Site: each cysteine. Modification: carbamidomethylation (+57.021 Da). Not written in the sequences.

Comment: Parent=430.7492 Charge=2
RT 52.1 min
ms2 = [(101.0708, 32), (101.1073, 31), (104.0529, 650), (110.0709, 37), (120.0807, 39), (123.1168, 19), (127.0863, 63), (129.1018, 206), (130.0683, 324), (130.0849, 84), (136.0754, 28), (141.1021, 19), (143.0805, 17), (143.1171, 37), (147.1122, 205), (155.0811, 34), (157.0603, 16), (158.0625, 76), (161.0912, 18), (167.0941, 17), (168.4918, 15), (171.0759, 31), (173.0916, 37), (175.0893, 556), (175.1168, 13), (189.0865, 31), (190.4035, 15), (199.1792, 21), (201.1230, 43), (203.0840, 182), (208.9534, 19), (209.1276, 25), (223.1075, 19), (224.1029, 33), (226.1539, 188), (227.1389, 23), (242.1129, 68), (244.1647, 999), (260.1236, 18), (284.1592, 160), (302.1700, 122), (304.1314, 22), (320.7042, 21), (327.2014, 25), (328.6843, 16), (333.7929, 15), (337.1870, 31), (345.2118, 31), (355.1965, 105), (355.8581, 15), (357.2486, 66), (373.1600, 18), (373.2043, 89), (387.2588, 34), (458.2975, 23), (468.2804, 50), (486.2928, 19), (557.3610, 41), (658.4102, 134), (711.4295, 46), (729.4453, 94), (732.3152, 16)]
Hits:
1) MATSLIPK (50%)
2) MATSIIPK (50%)
These differ only by I and L, which have the same mass.
Precursor neutral mass: 859.484 Da
Peaks accounted for, taking the likeliest candidate: 101.1073 (immonium K); 104.0529 (immonium M); 129.1018 (y1-H2O); 130.0849 (y1-NH3); 147.1122 (y1); 155.0811 (int(AT-H2O)); 161.0912 (int(TS-CO)); 171.0759 (int(TS-H2O)); 173.0916 (int(AT)); 175.0893 (a2); 189.0865 (int(TS)); 201.1230 (int(SL)); 203.0840 (b2); 226.1539 (y2-H2O); 227.1389 (y2-NH3); 242.1129 (int(ATS-H2O)); 244.1647 (y2); 260.1236 (int(ATS)); 284.1592 (int(TSL-H2O)); 302.1700 (int(TSL)); 304.1314 (b3); 320.7042 (y6-H2O^2+); 357.2486 (y3); 373.2043 (int(ATSL)); 557.3610 (y5); 658.4102 (y6); 729.4453 (y7)

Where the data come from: Protein cleavage by trypsin. The peptide ions were fragmented by HCD; the mass spectrometer was Q Exactive.